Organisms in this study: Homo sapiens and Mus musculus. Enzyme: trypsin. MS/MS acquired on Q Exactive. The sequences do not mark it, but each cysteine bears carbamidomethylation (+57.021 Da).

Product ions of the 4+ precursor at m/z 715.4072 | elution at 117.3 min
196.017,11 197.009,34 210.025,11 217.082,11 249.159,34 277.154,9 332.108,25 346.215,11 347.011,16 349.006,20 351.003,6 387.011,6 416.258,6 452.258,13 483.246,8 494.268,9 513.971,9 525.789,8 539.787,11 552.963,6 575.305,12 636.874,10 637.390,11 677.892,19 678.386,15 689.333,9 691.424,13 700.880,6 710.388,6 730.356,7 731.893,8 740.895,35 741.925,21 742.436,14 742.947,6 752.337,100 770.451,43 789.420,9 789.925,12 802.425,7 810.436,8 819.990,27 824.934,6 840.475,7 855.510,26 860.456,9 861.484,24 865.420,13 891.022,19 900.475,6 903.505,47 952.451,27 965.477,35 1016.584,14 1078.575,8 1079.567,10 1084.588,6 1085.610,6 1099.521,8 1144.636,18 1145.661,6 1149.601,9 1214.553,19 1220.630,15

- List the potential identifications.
  YIYNRSPAIAAVGPIKQLPDFKQIR
Assignment confidence: very strong

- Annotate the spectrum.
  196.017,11[?] 197.009,34[?] 210.025,11[?] 217.082,11[?] 249.159,34[a2] 277.154,9[b2] 332.108,25[?] 346.215,11[y5²⁺] 347.011,16[?] 349.006,20[?] 351.003,6[?] 387.011,6[?] 416.258,6[y3] 452.258,13[y7²⁺] 483.246,8[b8²⁺] 494.268,9[?] 513.971,9[y13³⁺] 525.789,8[?] 539.787,11[b9²⁺] 552.963,6[?] 575.305,12[b10²⁺] 636.874,10[y10²⁺] 637.390,11[?] 677.892,19[?] 678.386,15[?] 689.333,9[?] 691.424,13[y5] 700.880,6[?] 710.388,6[?] 730.356,7[?] 731.893,8[?] 740.895,35[?] 741.925,21[?] 742.436,14[?] 742.947,6[?] 752.337,100[?] 770.451,43[y13²⁺] 789.420,9[y6-NH3] 789.925,12[?] 802.425,7[?] 810.436,8[?] 819.990,27[y14²⁺] 824.934,6[?] 840.475,7[?] 855.510,26[y15²⁺] 860.456,9[?] 861.484,24[y23³⁺] 865.420,13[?] 891.022,19[y16²⁺] 900.475,6[?] 903.505,47[y7] 952.451,27[?] 965.477,35[b8] 1016.584,14[y8] 1078.575,8[b9] 1079.567,10[?] 1084.588,6[b20²⁺] 1085.610,6[?] 1099.521,8[?] 1144.636,18[y9] 1145.661,6[?] 1149.601,9[b10] 1214.553,19[?] 1220.630,15[b11]

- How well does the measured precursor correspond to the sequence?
  The error is +1.1 ppm, given a calculated m/z of 715.4064.